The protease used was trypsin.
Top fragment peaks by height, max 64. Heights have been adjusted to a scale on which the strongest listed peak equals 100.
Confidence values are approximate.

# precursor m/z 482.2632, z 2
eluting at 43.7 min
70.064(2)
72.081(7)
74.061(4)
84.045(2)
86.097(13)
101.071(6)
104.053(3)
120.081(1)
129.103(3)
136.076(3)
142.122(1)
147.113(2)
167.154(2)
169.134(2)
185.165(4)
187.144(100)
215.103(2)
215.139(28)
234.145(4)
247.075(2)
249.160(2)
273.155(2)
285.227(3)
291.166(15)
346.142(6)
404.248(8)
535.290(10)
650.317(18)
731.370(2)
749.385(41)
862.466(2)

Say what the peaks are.
y1 +K (147.113) | y2 +S (234.145) | y3 +G (291.166) | y4 +I (404.248) | y5 +M (535.290) | y6 +D (650.317) | y7 +V (749.385) | y8 +L (862.466) | b2 +TL (215.139) | y1-H2O (129.103) | y3-H2O (273.155) | y7-H2O (731.370) | a1 (74.061) | a2 (187.144) | int. VD (215.103) | int. DM (247.075) | int. VDM (346.142) | imm V (72.081) | imm L/I (86.097) | imm M (104.053)

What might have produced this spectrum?
TLVDMIGSK
Confidence: secure, 99%
Lower-ranked matches: -

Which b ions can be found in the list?
b2.

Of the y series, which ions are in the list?
y1, y2, y3, y4, y5, y6, y7 and y8.

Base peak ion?
That's a2 at m/z 187.144, in other words the first 2 residues (TL), charge 1+, minus CO.